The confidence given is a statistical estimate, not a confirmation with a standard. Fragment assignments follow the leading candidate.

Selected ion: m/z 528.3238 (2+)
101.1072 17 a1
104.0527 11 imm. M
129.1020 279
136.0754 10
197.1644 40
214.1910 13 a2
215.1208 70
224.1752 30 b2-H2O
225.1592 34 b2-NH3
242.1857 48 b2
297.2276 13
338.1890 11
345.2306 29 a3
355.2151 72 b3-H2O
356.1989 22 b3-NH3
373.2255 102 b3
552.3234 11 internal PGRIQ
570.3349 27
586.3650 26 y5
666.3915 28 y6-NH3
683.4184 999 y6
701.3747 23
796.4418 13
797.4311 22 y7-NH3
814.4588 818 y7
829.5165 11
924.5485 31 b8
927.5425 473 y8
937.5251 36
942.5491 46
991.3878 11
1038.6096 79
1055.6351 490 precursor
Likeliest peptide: KLMPGRIQL (high, 99%)
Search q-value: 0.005
Protein match: RNA-binding protein 47 (RBM47, A0AV96)
Observed mass: 1054.633 Da
Residues whose order the peaks leave open: G5-Q8

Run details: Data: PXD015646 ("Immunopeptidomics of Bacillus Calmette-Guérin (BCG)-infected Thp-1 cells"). The sample: organism: Homo sapiens infected with Mycobacterium bovis BCG; strain: THP-1; material: macrophage-like cells (PMA-differentiated); treatment: infection with BCG-GFP; extract: HLA class I-bound peptides (W6/32 immunoprecipitation); fraction: pooled even HPLC fractions. No enzymatic digestion preceded the measurement of these peptides. MS used: Orbitrap Fusion Lumos.